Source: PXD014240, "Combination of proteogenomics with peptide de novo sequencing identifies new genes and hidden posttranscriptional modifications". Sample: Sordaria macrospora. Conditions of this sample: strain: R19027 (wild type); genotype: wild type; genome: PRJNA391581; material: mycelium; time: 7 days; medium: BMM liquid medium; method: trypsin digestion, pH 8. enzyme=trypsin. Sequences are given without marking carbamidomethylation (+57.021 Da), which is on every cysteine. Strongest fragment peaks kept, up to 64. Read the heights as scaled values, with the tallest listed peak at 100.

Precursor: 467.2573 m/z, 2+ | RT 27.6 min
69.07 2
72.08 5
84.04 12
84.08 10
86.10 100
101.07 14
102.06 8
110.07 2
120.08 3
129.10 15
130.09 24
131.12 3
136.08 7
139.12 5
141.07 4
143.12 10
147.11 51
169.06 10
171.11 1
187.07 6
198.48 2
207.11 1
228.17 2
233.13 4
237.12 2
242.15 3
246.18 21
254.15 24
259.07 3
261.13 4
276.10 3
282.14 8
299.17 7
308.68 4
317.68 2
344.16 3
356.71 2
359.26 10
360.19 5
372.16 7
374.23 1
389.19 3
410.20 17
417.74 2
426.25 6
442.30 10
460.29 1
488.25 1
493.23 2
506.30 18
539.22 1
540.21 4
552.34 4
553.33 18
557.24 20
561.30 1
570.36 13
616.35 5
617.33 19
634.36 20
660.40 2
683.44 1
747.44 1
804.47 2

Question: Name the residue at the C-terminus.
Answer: Lysine, written K.

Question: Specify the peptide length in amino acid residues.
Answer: 8 residues long.

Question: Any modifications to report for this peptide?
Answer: Yes. Modification list: oxidation on M5.

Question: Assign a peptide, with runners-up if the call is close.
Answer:
#1 EGIQM[Oxidation]IVK, 99%

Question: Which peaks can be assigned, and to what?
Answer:
Imm-V 72.08
Imm-E-18 84.04
Imm-K-17 84.08
Imm-L/I 86.10
Imm-Q 101.07
a(1) 102.06
y(1)-18 129.10
y(1)-17 130.09
GI-28 internal 143.12
y(1) 147.11
b(2)-18 169.06
GI internal 171.11
b(2) 187.07
y(2)-18 228.17
M[Oxidation]I-28 internal 233.13
IQ internal 242.15
y(2) 246.18
M[Oxidation]I internal 261.13
QM[Oxidation] internal 276.10
b(3)-18 282.14
GIQ internal 299.17
y(5)(2+) 317.68
y(3) 359.26
M[Oxidation]IV internal 360.19
y(6)(2+) 374.23
IQM[Oxidation] internal 389.19
b(4)-18 410.20
y(4)-64 442.30
QM[Oxidation]IV internal 488.25
y(4) 506.30
b(5)-18 557.24
y(5)-64 570.36
y(5)-17 617.33
y(5) 634.36
y(6)-64 683.44
y(6) 747.44
y(7) 804.47

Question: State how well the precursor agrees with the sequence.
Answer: The mass error is -0.1 ppm, as the calculated m/z is 467.2573.

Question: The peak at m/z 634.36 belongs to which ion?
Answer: You are looking at y(5) at m/z 634.36, which corresponds to the last 5 residues (QMIVK), charge 1+.

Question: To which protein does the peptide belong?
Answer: Uncharacterized protein (SMACR_05066, A0A8S8ZZA4), residues 81 to 88.